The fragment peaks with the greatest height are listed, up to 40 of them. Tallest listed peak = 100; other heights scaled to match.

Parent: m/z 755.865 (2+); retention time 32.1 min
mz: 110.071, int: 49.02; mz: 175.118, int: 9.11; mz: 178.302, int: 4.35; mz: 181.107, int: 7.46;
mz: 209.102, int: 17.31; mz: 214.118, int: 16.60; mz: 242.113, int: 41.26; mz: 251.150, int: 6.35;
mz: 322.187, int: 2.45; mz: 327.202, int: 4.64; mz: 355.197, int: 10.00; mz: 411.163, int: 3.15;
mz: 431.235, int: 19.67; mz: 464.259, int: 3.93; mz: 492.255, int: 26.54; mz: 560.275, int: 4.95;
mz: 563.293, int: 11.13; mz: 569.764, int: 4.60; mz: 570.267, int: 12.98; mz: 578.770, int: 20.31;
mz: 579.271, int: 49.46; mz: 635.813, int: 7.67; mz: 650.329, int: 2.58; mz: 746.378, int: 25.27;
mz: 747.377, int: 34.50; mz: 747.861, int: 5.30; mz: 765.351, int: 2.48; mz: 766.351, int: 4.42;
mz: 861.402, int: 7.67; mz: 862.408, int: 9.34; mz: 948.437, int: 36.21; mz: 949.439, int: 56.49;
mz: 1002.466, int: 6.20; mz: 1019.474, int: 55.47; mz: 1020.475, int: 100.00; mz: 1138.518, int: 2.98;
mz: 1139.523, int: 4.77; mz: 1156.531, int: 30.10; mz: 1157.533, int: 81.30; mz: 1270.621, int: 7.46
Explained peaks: 175.118 = y1 | 431.235 = y4 | 560.275 = y5 | 746.378 = y7 | 861.402 = y8 | 948.437 = y9 | 1019.474 = y10 | 1156.531 = y11 | 578.770 = y11^2 | 242.113 = b2 | 355.197 = b3 | 492.255 = b4 | 563.293 = b5 | 650.329 = b6 | 765.351 = b7 | 1138.518 = y11-18 | 569.764 = y11-18^2 | 214.118 = a2 | 327.202 = a3 | 464.259 = a4 | 181.107 = int(HA-28) | 209.102 = int(HA) | 251.150 = int(IH) | 322.187 = int(IHA) | 411.163 = int(HASD) | 110.071 = imm(H)
Hits: {"(+27.99)-NVIHASDSVEGAQR": "80%"}
Observed mass: 1509.715 Da

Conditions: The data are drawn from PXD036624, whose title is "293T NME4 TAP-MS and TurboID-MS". The material is from Homo sapiens. Recorded for this sample: strain: HEK293T; material: cells; treatment: bait: NME4. Digestion enzyme: trypsin. How were the spectra acquired? On Q Exactive HF, using HCD.